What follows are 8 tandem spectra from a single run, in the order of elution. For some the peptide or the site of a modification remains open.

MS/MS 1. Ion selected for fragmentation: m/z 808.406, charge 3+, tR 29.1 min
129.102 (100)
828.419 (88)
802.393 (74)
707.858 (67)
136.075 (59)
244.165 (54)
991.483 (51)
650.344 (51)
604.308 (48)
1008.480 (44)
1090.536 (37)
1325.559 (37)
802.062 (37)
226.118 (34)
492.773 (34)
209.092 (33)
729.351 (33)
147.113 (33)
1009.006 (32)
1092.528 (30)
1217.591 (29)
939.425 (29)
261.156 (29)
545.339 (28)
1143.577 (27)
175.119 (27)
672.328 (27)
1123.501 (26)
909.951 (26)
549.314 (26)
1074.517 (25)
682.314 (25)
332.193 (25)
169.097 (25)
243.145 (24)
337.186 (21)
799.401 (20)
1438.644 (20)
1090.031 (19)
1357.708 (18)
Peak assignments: 147.113 = y_1 +K, 244.165 = y_2 +P, 682.314 = y_6, 1143.577 = y_10, 1357.708 = y_12 +TI, 1090.031 = y_20^2, 243.145 = b_2 +NK, 129.102 = y_1-18, 226.118 = b_2-17, 802.062 = precursor-17^3, 136.075 = Y immonium, 802.393 = precursor-17^3 iso1, 1090.536 = y_20^2 iso1
Putative peptide: NKYGSETGQVTISVFKHGDEPK isolated at M+2
How sure: 85%
Not ruled out: NKYGSETGQ[Deamidated]VTISVFKHGDEPK isolated at M+1 (5%)
Elemental formula: C106H165N29O36; Calculated mass: 2420.1972 Da; Matched intensity: 37%; Backbone bonds with an ion: 6 of 21; Order not shown by the fragments: N1-K2, Y3-V10, T11-I12, S13-K16, H17-E20

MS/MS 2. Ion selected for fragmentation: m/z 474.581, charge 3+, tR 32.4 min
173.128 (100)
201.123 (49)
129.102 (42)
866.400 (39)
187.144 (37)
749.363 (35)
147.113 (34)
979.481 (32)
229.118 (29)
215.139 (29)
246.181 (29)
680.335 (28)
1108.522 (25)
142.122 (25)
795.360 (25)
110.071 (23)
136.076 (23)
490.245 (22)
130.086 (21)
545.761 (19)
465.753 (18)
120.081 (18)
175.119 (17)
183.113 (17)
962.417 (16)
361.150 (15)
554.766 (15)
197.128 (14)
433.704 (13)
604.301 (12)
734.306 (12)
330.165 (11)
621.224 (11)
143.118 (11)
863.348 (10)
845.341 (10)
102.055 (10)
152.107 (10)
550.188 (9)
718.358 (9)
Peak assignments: 147.113 = y_1 +K, 246.181 = y_2 +V, 680.335 = y_6, 795.360 = y_7 +D, 866.400 = y_8 +A, 433.704 = y_8^2, 979.481 = y_9 +L, 490.245 = y_9^2, 1108.522 = y_10 +E, 554.766 = y_10^2, 604.301 = y_11^2 +V, 215.139 = b_2 +LT, 129.102 = y_1-18, 130.086 = y_1-17, 545.761 = y_10-18^2, 197.128 = b_2-18, 187.144 = a_2, 173.128 = internal TV-28, 183.113 = internal TV-18, 201.123 = internal TV, 229.118 = internal VE, 330.165 = internal TVE, 102.055 = E immonium, 110.071 = H immonium
Putative peptide: LTVELADHD[Dehydrated]AEVK
How sure: 65%
Not ruled out: LTVELADHDAE[Dehydrated]VK (15%); LTVELAD[Dehydrated]HDAEVK (5%)

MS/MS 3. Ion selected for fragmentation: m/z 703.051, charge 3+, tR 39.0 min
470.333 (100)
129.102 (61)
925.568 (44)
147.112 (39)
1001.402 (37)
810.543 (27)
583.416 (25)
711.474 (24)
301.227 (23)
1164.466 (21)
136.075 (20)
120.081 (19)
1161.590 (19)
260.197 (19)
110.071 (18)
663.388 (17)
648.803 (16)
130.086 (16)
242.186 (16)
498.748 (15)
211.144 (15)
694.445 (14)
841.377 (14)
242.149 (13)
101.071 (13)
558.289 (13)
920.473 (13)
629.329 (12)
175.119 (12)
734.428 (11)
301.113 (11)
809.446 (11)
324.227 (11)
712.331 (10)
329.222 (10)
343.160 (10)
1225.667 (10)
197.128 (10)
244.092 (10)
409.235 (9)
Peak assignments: 147.112 = y_1 +K, 260.197 = y_2 +L, 470.333 = y_4 +PL, 583.416 = y_5 +L, 711.474 = y_6 +Q, 810.543 = y_7 +V, 925.568 = y_8 +D, 1225.667 = y_11 +DGQ, 242.186 = b_2 +LK, 663.388 = b_7, 734.428 = b_8 +A, 498.748 = b_10^2 +M[Oxidation]D, 648.803 = b_13^2 +GQD, 129.102 = y_1-18, 130.086 = y_1-17, 694.445 = y_6-17, 211.144 = internal LP, 242.149 = internal QL, 244.092 = internal QD, 301.113 = internal DGQ, 324.227 = internal LPL, 343.160 = internal QDV, 101.071 = Q immonium, 110.071 = H immonium
Putative peptide: LKHGAGVAM[Oxidation]DGQDVQLPLLK isolated at M+1
How sure: 99%
Not ruled out: none close
Elemental formula: C92H156N26O28S; Calculated mass: 2105.1303 Da; Matched intensity: 69%; Backbone bonds with an ion: 12 of 19; Order not shown by the fragments: L1-K2, H3-V7, G11-Q12, P17-L18

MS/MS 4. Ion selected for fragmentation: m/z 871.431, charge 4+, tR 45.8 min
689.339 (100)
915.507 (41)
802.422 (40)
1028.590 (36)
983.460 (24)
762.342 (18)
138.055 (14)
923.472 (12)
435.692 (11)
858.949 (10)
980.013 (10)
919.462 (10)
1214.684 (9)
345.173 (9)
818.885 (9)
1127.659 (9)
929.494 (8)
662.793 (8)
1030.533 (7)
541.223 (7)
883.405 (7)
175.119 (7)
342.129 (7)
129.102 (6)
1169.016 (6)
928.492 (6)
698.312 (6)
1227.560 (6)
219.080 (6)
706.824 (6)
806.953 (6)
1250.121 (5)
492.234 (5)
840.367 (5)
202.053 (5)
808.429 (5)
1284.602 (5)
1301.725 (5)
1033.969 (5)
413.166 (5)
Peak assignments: 175.119 = y_1 +R, 689.339 = y_5, 345.173 = y_5^2, 802.422 = y_6 +I, 915.507 = y_7 +I, 1028.590 = y_8 +I, 1127.659 = y_9 +V, 1214.684 = y_10 +S, 1301.725 = y_11 +S, 808.429 = y_14^2 +AEN, 858.949 = y_15^2 +T, 923.472 = y_16^2 +E, 980.013 = y_17^2 +L, 1250.121 = y_22^2, 219.080 = b_2 +AM[Oxidation], 435.692 = b_8^2, 983.460 = b_9 +I, 492.234 = b_9^2, 662.793 = b_12^2 +PED, 698.312 = b_13^2 +A, 762.342 = b_14^2 +Q, 818.885 = b_15^2 +L, 883.405 = b_16^2 +E, 1033.969 = b_19^2 +TAE, 1227.560 = b_23^2, 919.462 = b_9-64, 1169.016 = b_22-18^2, 342.129 = internal PED, 413.166 = internal PEDA, 541.223 = internal PEDAQ
Putative peptide: AM[Oxidation]KDGVHDIPEDAQLETAENSSVIIIPEC[Carbamidomethyl]KR isolated at M+1
How sure: 99%
Not ruled out: none close
Elemental formula: C146H241N41O53S2; Calculated mass: 3480.6865 Da; Matched intensity: 86%; Backbone bonds with an ion: 18 of 30; Order not shown by the fragments: A1-M2, K3-D8, P10-D12, A18-E19, P27-K30

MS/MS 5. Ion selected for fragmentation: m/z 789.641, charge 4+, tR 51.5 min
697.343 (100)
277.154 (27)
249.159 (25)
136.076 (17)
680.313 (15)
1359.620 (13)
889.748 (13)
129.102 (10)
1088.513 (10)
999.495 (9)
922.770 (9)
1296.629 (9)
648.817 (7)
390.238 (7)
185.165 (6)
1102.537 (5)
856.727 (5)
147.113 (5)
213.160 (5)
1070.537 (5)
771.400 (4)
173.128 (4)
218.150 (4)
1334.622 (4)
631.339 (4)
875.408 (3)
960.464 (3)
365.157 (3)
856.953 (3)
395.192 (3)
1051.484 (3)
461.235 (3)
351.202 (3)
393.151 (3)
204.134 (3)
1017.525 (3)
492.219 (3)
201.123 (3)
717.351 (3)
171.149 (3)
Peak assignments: 147.113 = y_1 +K, 218.150 = y_2 +A, 461.235 = y_4 +NE, 631.339 = y_6 +AV, 875.408 = y_8 +ED, 1102.537 = y_11 +GGL, 1359.620 = y_13 +PC[Carbamidomethyl], 680.313 = y_13^2, 1088.513 = y_20^2, 856.727 = y_24^3, 889.748 = y_25^3 +V, 922.770 = y_26^3 +V, 960.464 = y_27^3 +I, 277.154 = b_2 +YL, 390.238 = b_3 +I, 129.102 = y_1-18, 201.123 = y_2-17, 249.159 = a_2, 185.165 = internal IV-28, 213.160 = internal IV, 393.151 = internal TD[Dehydrated]GH, 136.076 = Y immonium
Putative peptide: YLIVVTD[Dehydrated]GHPLEGYKEPC[Carbamidomethyl]GGLEDAVNEAK
How sure: 30%
Not ruled out: YLIVVT[Dehydrated]DGHPLEGYKEPC[Carbamidomethyl]GGLEDAVNEAK (10%)

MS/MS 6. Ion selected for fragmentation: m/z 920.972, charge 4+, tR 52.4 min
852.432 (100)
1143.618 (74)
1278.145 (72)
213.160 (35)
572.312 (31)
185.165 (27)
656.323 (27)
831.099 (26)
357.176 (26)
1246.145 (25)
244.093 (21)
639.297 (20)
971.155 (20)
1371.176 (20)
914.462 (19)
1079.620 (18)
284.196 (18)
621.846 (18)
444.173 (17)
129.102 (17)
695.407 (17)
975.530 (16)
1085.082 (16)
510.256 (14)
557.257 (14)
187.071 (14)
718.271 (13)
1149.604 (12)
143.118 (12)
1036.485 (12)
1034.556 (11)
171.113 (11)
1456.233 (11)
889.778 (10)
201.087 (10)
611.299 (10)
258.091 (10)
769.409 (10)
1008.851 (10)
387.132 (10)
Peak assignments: 975.530 = y_8, 1143.618 = y_10 +PA, 572.312 = y_10^2, 621.846 = y_11^2 +V, 1034.556 = y_19^2, 1085.082 = y_20^2 +T, 1149.604 = y_21^2 +E, 1278.145 = y_23^2 +PC[Carbamidomethyl], 852.432 = y_23^3, 1371.176 = y_25^2 +GE, 914.462 = y_25^3, 1456.233 = y_27^2 +GI, 971.155 = y_27^3, 1008.851 = y_28^3 +I, 213.160 = b_2 +VL, 284.196 = b_3 +A, 656.323 = b_6 +ENE, 769.409 = b_7 +I, 129.102 = y_1-18, 1079.620 = y_10-64, 1246.145 = y_23-64^2, 510.256 = b_5-17, 639.297 = b_6-17, 185.165 = a_2, 143.118 = internal IG-28, 171.113 = internal IG, 187.071 = internal GE, 201.087 = internal AE, 244.093 = internal EN, 258.091 = internal PC[Carbamidomethyl], 357.176 = internal NEI, 387.132 = internal EPC[Carbamidomethyl], 444.173 = internal AENE, 718.271 = internal PC[Carbamidomethyl]ETTE
Putative peptide: VLAENEIGIGEPC[Carbamidomethyl]ETTEPVKAAEVPAPIRDLSM[Oxidation]K isolated at M+1
How sure: 85%
Not ruled out: none close
Elemental formula: C158H263N41O55S2; Calculated mass: 3678.8485 Da; Matched intensity: 90%; Backbone bonds with an ion: 12 of 33; Order not shown by the fragments: V1-L2, E4-E6, G8-I9, G10-E11, P12-C13, T16-E23, P25-A26, P27-K34

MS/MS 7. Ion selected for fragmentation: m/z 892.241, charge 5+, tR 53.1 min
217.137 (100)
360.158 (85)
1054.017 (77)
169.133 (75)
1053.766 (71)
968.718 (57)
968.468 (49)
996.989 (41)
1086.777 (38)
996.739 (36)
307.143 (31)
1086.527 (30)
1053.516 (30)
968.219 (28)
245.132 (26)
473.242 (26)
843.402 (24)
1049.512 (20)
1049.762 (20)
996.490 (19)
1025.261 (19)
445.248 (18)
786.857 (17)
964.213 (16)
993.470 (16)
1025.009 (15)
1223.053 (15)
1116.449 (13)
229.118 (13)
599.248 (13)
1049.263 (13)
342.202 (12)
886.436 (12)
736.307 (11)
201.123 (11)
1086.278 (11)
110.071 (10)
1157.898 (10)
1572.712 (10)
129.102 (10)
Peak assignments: 307.143 = y_2 +C[Carbamidomethyl]K, 599.248 = y_4 +YE, 736.307 = y_5 +H, 1116.449 = y_8 +NHE, 1572.712 = y_12, 786.857 = y_12^2, 843.402 = y_13^2 +I, 1223.053 = y_20^2, 993.470 = y_25^3, 245.132 = b_2 +IM, 360.158 = b_3 +D, 473.242 = b_4 +L, 886.436 = b_8, 129.102 = y_1-18, 968.468 = b_9-17, 217.137 = a_2, 445.248 = a_4, 342.202 = internal DLL, 110.071 = H immonium
Putative peptide: IMDLLGDQVKLNHPVTHVDQSSDNIIIETLNHEHYEC[Carbamidomethyl]K isolated at M+2
How sure: 90%
Not ruled out: none close
Elemental formula: C192H304N54O64S2; Calculated mass: 4454.1635 Da; Matched intensity: 43%; Backbone bonds with an ion: 12 of 37; Order not shown by the fragments: I1-M2, L5-Q8, V9-H13, P14-V18, D19-I25, I27-L30, N31-E33, Y35-E36, C37-K38

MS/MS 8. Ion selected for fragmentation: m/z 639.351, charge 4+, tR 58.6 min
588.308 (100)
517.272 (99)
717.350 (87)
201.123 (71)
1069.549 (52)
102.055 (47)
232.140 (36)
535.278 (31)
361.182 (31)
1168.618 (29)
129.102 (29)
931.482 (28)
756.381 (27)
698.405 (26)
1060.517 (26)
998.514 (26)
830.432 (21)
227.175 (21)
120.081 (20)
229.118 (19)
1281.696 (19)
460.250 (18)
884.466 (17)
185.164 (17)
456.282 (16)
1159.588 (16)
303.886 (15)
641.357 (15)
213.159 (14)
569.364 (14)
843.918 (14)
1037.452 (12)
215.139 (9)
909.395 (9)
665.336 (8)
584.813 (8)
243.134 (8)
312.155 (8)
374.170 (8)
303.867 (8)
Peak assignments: 232.140 = y_2 +GR, 361.182 = y_3 +E, 460.250 = y_4 +V, 517.272 = y_5 +G, 588.308 = y_6 +A, 717.350 = y_7 +E, 830.432 = y_8 +L, 931.482 = y_9 +T, 1060.517 = y_10 +E, 1159.588 = y_11 +V, 456.282 = b_4, 569.364 = b_5 +L, 698.405 = b_6 +E, 884.466 = b_8 +GE, 998.514 = b_9 +N, 1069.549 = b_10 +A, 535.278 = b_10^2, 1168.618 = b_11 +V, 584.813 = b_11^2, 1281.696 = b_12 +L, 641.357 = b_12^2, 185.164 = internal VL-28, 201.123 = internal LD-28, 213.159 = internal VL, 215.139 = internal TL, 227.175 = internal LL, 229.118 = internal LD, 243.134 = internal LE, 102.055 = E immonium
Putative peptide: KLDVLEGENAVLLVETLEAGVEGR isolated at M+1
How sure: 99%
Not ruled out: none close
Elemental formula: C111H189N29O39; Calculated mass: 2552.3697 Da; Matched intensity: 85%; Backbone bonds with an ion: 18 of 23; Order not shown by the fragments: K1-V4, G7-E8, G23-R24

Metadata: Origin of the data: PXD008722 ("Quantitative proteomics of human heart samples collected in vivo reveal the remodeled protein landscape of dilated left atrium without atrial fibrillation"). Sample species: Homo sapiens. Recorded for this sample: material: right atrium biopsy; clinical group: mitral valve regurgitation; fraction: 3. Proteolysis was carried out with trypsin. Instrument used: Q Exactive. Fragmentation used: HCD.